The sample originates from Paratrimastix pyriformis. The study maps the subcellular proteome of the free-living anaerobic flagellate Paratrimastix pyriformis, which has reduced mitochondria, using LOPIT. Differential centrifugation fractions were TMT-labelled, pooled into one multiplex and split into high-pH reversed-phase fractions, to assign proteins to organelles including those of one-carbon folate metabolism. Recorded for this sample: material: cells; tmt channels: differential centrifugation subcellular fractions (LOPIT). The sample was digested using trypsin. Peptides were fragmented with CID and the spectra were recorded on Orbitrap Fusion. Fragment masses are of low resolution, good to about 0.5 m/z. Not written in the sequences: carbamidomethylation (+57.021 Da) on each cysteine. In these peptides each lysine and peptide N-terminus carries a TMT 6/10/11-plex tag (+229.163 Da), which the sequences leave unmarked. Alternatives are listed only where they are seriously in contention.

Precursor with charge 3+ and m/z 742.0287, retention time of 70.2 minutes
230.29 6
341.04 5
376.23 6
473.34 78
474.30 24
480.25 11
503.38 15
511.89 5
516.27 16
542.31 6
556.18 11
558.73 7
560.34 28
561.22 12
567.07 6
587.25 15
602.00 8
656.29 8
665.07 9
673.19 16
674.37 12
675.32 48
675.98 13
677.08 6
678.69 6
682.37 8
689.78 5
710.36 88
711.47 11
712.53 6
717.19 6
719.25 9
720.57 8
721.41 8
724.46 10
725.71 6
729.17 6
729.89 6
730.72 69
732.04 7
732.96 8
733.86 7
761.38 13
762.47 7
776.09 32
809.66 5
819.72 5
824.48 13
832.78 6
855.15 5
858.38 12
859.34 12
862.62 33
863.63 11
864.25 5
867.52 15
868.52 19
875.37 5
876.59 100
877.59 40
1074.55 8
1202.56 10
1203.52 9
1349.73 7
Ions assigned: 376.23: y1; 473.34: y2; 560.34: y3; 674.37: y4; 761.38: y5; 875.37: y6; 511.89: y7++; 855.15: y13++; 516.27: b4; 587.25: b5; 480.25: b8++; 1074.55: b9; 1202.56: b10; 602.00: b10++; 675.32: b11++; 776.09: b13++; 832.78: b14++; 876.59: b15++; 542.31: y3-H2O; 656.29: y4-H2O; 858.38: y6-NH3; 867.52: b15-H2O++; 474.30: y2 iso1; 561.22: y3 iso1; 762.47: y5 iso1; 1203.52: b10 iso1
Candidate: GSAAACDPDQFNSNSPK (prob. 0.99)
PTMs: only the fixed ones
Chemical formula: C87[13C]8H148N24[15N]2O33S
Calculated monoisotopic mass: 2223.0632 Da
Precursor error: +0.5 ppm
Explained intensity: 49%
Bond coverage: 11 of 16
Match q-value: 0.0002
Protein's organism: Paratrimastix pyriformis
Observed mass: 2223.064 Da